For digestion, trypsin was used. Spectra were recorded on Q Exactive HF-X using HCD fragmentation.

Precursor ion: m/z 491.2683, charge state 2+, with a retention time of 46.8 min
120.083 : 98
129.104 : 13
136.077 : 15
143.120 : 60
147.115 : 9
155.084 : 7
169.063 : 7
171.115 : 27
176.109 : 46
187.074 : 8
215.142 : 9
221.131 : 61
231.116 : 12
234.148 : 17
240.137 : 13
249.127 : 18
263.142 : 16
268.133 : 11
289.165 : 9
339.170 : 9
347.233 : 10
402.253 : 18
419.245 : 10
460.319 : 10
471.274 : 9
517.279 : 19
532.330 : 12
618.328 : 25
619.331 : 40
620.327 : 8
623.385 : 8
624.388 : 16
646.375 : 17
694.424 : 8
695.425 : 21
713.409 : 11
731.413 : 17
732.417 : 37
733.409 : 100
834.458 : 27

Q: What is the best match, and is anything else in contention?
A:
1) FTSNLRPF - 99%

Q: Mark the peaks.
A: 263.142 (y2), 419.245 (y3), 532.330 (y4), 646.375 (y5), 733.409 (y6), 834.458 (y7), 249.127 (b2), 231.116 (b2-H2O), 221.131 (a2), 471.274 (internal SNLR), 120.083 (immonium F)

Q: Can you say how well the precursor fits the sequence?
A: m/z (calc) = 491.2613; error = +14.3 ppm.

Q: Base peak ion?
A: Assignment for m/z 733.409: y6, i.e. the last 6 residues (SNLRPF), charge 1+.

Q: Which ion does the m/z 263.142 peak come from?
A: The ion observed at m/z 263.142 is y2. It represents the last 2 residues (PF), charge 1+.